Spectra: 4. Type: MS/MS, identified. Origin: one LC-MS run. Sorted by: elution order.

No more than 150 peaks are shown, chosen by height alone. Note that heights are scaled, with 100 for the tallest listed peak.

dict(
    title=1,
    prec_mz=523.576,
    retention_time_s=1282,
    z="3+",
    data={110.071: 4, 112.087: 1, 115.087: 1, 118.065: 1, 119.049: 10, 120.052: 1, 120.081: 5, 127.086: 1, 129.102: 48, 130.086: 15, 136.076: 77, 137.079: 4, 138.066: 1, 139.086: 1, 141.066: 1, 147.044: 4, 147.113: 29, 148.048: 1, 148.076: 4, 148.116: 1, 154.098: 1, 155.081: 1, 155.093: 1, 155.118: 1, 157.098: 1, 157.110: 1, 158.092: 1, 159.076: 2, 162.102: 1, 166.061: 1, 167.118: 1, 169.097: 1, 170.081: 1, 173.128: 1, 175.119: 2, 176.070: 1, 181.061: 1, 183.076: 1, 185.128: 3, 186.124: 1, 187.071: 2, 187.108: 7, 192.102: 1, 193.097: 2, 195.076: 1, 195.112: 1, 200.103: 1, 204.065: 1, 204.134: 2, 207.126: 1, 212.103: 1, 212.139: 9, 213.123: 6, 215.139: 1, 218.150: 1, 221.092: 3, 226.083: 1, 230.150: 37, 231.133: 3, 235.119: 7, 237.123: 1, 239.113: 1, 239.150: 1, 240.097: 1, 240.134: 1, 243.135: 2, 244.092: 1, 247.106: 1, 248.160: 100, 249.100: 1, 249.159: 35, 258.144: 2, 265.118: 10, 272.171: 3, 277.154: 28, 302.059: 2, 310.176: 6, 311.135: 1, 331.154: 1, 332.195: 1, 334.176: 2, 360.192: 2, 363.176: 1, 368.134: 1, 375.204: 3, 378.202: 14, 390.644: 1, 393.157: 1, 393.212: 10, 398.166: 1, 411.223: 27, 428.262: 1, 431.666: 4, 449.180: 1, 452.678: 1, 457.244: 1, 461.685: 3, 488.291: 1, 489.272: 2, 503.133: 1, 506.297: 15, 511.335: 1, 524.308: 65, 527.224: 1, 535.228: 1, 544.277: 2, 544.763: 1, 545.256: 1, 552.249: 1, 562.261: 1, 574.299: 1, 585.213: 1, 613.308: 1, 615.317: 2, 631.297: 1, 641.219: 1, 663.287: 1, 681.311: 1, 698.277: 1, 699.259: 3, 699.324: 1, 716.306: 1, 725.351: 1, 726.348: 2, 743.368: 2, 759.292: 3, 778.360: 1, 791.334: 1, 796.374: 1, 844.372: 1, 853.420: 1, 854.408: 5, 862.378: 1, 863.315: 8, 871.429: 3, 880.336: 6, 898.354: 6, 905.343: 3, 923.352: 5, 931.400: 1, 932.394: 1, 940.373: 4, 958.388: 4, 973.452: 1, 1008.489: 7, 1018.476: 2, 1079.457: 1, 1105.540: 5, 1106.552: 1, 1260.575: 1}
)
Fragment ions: 136.08 -> Y immonium | 129.10 -> y1-H2O+ | 147.11 -> y1+ | 130.09 -> y1-NH3+ | 1008.49 -> y8+ | 310.18 -> y2+ | 1105.54 -> y9+ | 120.08 -> F immonium | 854.41 -> y7-NH3+ | 110.07 -> H immonium | 137.08 -> Y immonium isotope | 221.09 -> b2+ | 871.43 -> y7+ | 615.32 -> y5+ | 193.10 -> a2+ | 743.37 -> y6+ | 544.28 -> y4+ | 726.35 -> y6-NH3+ | 363.18 -> int PHQ | 457.24 -> y3+ | 398.17 -> int GENP | 853.42 -> y7-H2O+ | 148.12 -> y1+ isotope | 1106.55 -> y9+ isotope | 544.76 -> y9-NH3++
Ranking:
1. YGENPHQQASFYK - very high
Precursor neutral mass: 1567.706 Da

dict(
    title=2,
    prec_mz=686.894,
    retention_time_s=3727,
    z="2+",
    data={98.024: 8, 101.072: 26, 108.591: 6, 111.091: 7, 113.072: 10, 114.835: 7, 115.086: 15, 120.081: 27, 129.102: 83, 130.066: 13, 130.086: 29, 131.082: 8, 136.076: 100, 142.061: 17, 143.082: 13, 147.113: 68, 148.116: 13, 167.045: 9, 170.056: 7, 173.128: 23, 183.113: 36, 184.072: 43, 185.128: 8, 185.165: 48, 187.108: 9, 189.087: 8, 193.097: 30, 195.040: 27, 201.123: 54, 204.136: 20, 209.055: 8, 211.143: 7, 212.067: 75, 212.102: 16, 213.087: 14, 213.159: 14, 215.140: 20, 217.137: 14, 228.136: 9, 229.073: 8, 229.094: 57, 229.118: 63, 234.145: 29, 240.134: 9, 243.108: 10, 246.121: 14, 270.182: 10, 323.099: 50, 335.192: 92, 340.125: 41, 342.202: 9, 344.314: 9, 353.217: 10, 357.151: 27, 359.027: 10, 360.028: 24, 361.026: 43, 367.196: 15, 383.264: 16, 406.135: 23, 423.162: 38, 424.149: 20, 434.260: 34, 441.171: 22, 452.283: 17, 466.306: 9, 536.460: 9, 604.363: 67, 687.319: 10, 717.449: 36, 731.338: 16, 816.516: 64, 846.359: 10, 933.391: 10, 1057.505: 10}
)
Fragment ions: 335.19 -> y3+ | 129.10 -> y1-H2O+ | 212.07 -> b2-NH3+ | 147.11 -> y1+ | 604.36 -> y6+ | 816.52 -> y8+ | 229.09 -> b2+ | 340.13 -> b3-NH3+ | 717.45 -> y7+ | 434.26 -> y4+ | 234.15 -> y2+ | 130.09 -> y1-NH3+ | 357.15 -> b3+ | 101.07 -> Q immonium | 441.17 -> b4-NH3+ | 383.26 -> int VLGL | 148.12 -> y1+ isotope | 270.18 -> int VLG
Ranking:
1. NNQTVVLGLVTSK - very high
Precursor neutral mass: 1371.773 Da
Probable second peptide in the scan: LDIVSDYSNYGK, charge 2, m/z 687.33; its peaks: 204.14 -> y2+ | 229.12 -> b2+ | 342.20 -> b3+ | 367.20 -> y3+ | 731.34 -> y6+ | 846.36 -> y7+ | 933.39 -> y8+

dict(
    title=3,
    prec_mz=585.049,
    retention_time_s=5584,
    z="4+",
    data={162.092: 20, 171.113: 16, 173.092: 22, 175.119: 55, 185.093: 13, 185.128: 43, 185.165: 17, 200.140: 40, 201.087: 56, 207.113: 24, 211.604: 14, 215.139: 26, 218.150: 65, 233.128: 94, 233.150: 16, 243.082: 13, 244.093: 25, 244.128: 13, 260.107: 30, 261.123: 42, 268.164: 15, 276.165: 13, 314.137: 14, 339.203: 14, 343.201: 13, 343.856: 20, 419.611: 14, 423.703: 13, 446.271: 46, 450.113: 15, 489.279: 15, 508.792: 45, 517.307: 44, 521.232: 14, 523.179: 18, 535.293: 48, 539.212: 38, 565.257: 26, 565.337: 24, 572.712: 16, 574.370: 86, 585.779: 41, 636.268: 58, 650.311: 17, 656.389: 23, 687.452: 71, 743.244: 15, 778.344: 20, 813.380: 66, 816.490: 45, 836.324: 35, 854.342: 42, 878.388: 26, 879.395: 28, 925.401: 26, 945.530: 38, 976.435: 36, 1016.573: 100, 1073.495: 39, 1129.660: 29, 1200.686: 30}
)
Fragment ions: 1016.57 -> y9+ | 574.37 -> y5+ | 687.45 -> y6+ | 508.79 -> y9++ | 816.49 -> y7+ | 200.14 -> y3-NH3++ | 945.53 -> y8+ | 1200.69 -> y11+ | 1129.66 -> y10+ | 879.40 -> b8+ isotope | 878.39 -> b8+ | 565.26 -> b5+ | 565.34 -> y10++ | 314.14 -> b3-NH3+ | 244.13 -> b2+
Ranking:
1. KDSFSPSEMQAIAEELGTLRK - very high
Precursor neutral mass: 2336.167 Da

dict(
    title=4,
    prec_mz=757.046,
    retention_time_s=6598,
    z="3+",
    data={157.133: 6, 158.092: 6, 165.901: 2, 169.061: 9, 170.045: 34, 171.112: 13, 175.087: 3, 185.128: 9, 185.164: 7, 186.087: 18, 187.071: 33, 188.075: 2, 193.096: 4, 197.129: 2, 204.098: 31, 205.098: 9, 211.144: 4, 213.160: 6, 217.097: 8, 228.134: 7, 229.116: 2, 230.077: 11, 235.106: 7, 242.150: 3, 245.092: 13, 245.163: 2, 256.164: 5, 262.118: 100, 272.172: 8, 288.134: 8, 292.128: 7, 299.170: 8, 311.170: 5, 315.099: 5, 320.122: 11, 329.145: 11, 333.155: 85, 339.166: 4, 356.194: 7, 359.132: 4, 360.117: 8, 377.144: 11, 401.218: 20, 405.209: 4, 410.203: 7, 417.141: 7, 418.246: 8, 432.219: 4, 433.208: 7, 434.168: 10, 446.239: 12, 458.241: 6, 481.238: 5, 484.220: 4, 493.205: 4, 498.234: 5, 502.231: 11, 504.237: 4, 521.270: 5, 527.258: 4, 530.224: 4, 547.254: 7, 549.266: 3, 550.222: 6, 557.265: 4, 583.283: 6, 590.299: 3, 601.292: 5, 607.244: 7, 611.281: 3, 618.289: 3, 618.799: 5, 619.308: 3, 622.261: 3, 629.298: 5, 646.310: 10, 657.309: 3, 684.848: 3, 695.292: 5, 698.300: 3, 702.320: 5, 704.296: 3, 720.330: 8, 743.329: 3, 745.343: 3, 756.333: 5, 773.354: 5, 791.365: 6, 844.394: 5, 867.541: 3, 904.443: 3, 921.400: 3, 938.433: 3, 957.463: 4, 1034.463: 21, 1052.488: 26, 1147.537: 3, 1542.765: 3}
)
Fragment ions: 262.12 -> b2+ | 333.16 -> b3+ | 187.07 -> y2-NH3+ | 204.10 -> y2+ | 1052.49 -> b11+ | 1034.46 -> b11-H2O+ | 186.09 -> y2-H2O+ | 171.11 -> int IG | 245.09 -> b2-NH3+ | 446.24 -> b4+ | 329.15 -> int VND | 230.08 -> int ND | 320.12 -> int DFG | 377.14 -> int NDF | 434.17 -> int NDFG | 205.10 -> int FG | 185.13 -> int AI | 299.17 -> y3-H2O+ | 418.25 -> a4+ | 433.21 -> int DFGL | 228.13 -> int LN | 185.16 -> int LV-CO | 356.19 -> y4-H2O+ | 292.13 -> int YQ | 157.13 -> int AI-CO | 213.16 -> int LV | 256.16 -> int LAA | 629.30 -> b7-H2O+ | 521.27 -> y5+ | 504.24 -> y5-NH3+ | 590.30 -> b6+ | 1147.54 -> b12-H2O+ | 938.43 -> b9+ | 921.40 -> b9-NH3+ | 618.29 -> y6-H2O+ | 242.15 -> int AIG | 188.08 -> y2-NH3+ isotope
Ranking:
1. FNAIGSGYQGGLAALVNDFGLNA - high
Precursor neutral mass: 2268.116 Da

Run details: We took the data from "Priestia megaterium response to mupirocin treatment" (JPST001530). The sample comes from Priestia megaterium NBRC 15308 = ATCC 14581. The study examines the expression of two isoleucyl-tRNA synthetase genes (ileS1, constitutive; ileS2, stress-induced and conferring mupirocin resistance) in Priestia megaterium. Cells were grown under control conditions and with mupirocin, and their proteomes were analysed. Sample conditions: strain: NBRC 15308 (ATCC 14581). The digesting enzyme was trypsin. Instrument | Q Exactive.